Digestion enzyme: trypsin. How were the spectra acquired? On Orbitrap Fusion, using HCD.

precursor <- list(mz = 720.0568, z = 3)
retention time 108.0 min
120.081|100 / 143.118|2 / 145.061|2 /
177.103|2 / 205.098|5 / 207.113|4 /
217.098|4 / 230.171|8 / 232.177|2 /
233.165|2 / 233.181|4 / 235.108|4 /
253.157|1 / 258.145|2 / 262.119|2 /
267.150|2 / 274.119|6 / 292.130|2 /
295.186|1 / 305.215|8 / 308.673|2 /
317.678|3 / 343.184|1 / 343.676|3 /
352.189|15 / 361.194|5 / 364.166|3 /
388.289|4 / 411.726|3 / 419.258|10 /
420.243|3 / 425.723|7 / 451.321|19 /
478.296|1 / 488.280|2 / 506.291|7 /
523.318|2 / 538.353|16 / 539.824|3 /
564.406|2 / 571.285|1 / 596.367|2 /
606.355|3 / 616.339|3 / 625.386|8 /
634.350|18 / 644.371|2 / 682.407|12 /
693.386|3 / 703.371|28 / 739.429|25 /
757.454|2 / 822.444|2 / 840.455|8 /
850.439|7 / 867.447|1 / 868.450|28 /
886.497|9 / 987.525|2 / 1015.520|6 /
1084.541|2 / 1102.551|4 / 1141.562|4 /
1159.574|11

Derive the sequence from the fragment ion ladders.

Precursor at m/z 720.0568 and 3+, hence neutral mass 2157.149 Da.

y ions read from the C-terminal end; the starting point is water plus a proton (19.018):
y1 451.321: +432.303 = K(+304.21)
y2 538.353: +87.032 = S
y3 625.386: +87.033 = S
y4 682.407: +57.021 = G
y5 739.429: +57.022 = G
y6 886.497: +147.068 = F
Intact peptide (MH+) less the final y ion: 1271.66 = a gap, left open

The b ladder begins at 1.007 (a proton) and is read from the N-terminus:
b1 419.258: +418.251 = N with the terminal +304.21
b2 506.291: +87.033 = S
b3 634.350: +128.059 = Q
b5 868.450: +234.100 = a gap, perhaps A + Y, or F + S, or H + P
b6 1015.520: +147.070 = F
b7 1102.551: +87.031 = S
b8 1159.574: +57.023 = G

Between the cleavages of b 1159.574 and y 886.497, by the precursor mass: 113.09 = L/I

Result: [TMTpro]-NSQ{234.100}FSGLFGGSSK[TMTpro], incomplete where a mass is shown. L stands for leucine or isoleucine, which have the same mass.

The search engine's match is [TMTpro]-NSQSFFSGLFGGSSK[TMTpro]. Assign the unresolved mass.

The gap of 234.100 is SF, calculated 234.100.
Peptide mass: 2157.135 Da (calculated).

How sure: almost certain
Labelled peaks: 120.081: imm. F, 145.061: internal SG, 177.103: internal FG-28, 205.098: internal FG, 207.113: internal SF-28, 217.098: internal SF-18, 235.108: internal SF, 258.145: internal SGL, 262.119: internal FGG, 274.119: internal FSG-18, 292.130: internal FSG, 305.215: tag ion, 419.258: b1, 451.321: y1, 478.296: a2, 488.280: b2-18, 506.291: b2, 538.353: y2, 606.355: a3, 616.339: b3-18, 625.386: y3, 634.350: b3, 682.407: y4, 703.371: b4-18, 739.429: y5, 840.455: a5, 850.439: b5-18, 868.450: b5, 886.497: y6, 987.525: a6, 1015.520: b6, 1084.541: b7-18, 1102.551: b7, 1141.562: b8-18, 1159.574: b8